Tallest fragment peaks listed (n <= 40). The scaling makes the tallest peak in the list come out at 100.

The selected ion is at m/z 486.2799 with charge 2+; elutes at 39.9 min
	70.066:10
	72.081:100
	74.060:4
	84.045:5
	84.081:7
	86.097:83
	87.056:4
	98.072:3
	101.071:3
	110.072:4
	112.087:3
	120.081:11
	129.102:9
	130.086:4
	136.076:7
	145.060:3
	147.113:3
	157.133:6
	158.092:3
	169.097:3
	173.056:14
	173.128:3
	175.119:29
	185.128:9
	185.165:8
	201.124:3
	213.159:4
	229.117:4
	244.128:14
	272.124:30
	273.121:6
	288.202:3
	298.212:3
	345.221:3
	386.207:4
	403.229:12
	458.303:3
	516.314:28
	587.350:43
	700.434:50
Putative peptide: DGVLAIIDR (confident, 99%)
Modifications: none; Mass error: +0.5 ppm; Observed mass: 970.545 Da
Peak annotations:
- 72.081: immonium V
- 86.097: immonium L/I
- 112.087: immonium R-NH3
- 145.060: a2
- 157.133: internal LA-CO
- 158.092: y1-NH3
- 173.056: b2
- 175.119: y1
- 185.128: internal LA
- 185.165: internal VL-CO
- 201.124: internal ID-CO
- 213.159: internal VL
- 229.117: internal ID
- 244.128: a3
- 272.124: b3
- 273.121: y2-NH3
- 298.212: internal LAI
- 403.229: y3
- 516.314: y4
- 587.350: y5
- 700.434: y6

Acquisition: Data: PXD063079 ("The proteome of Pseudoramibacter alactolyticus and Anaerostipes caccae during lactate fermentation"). Organisms in this study: Anaerostipes caccae and Pseudoramibacter alactolyticus. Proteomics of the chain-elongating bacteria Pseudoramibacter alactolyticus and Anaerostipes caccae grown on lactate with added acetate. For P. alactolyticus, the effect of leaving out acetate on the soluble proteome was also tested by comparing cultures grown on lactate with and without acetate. The sample: material: cells; time: mid-exponential phase. The digest was prepared with trypsin. Peptides were fragmented with HCD and the spectra were recorded on Q Exactive.